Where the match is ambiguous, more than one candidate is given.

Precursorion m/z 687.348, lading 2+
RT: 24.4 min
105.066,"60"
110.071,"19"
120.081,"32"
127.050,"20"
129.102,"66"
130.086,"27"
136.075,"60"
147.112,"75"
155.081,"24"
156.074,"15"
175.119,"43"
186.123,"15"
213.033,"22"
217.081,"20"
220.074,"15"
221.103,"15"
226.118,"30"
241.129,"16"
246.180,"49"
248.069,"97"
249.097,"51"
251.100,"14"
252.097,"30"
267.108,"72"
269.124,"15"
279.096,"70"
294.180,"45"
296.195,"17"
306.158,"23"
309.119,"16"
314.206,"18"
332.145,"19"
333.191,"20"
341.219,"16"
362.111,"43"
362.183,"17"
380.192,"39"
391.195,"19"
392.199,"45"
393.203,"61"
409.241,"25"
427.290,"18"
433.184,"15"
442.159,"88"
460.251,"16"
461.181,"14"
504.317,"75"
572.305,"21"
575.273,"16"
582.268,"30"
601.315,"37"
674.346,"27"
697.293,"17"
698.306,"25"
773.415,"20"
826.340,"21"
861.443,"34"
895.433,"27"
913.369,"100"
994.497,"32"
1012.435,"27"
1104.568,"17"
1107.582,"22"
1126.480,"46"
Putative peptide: EHIVGWYSTGPK (highly likely)
Elemental formula: C64H92N16O18
Bonds covered: 4 of 11
Observed mass: 1372.681 Da
Order taken from the database: E1-H2, G5-P11
Fragment assignments: 147.112 = y1, 895.433 = y8, 994.497 = y9, 1107.582 = y10, 267.108 = b2, 380.192 = b3, 129.102 = y1-H2O, 130.086 = y1-NH3, 249.097 = b2-H2O, 362.183 = b3-H2O, 110.071 = immonium H, 136.075 = immonium Y
Probably mixed in: SC(cam)NVSEDFEMR, 2+, precursor 687.28. Ions: 175.119 = y1, 248.069 = b2, 306.158 = y2, 362.111 = b3, 461.181 = b4, 582.268 = y4, 697.293 = y5, 826.340 = y6, 913.369 = y7, 1012.435 = y8, 1126.480 = y9

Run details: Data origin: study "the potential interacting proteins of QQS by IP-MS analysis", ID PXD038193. Organism(s): Arabidopsis thaliana. Recorded for this sample: material: anthers; time: flower stage 12-15; genotype: wild type; extract: anti-FLAG immunoprecipitation. Cleavage enzyme: trypsin. Acquisition details: instrument LTQ, fragmentation HCD.